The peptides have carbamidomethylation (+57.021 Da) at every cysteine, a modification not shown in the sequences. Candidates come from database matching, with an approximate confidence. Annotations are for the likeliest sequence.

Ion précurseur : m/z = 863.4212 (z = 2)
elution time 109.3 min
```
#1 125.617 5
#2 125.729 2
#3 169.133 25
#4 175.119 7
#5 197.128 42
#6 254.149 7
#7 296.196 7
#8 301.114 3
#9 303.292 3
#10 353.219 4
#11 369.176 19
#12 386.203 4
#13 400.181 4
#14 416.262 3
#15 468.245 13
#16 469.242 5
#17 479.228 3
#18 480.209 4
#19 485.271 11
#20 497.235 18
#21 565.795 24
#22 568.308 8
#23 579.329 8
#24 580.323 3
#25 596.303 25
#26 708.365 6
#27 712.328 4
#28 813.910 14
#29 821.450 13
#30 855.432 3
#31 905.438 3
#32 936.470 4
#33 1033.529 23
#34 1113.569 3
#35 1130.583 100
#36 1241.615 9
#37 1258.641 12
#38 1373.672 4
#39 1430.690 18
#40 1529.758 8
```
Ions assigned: 712.328 (b7)
Likeliest peptide: SPQAQEAPVNIDEGLTG, uncertain

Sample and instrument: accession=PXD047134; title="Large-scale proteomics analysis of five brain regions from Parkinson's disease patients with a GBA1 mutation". This sample is of Homo sapiens origin. Conditions of this sample: material: brain tissue; clinical group: idiopathic Parkinson's disease. Proteins were cut into peptides with trypsin. The instrument was Q Exactive HF, and the fragmentation method was HCD.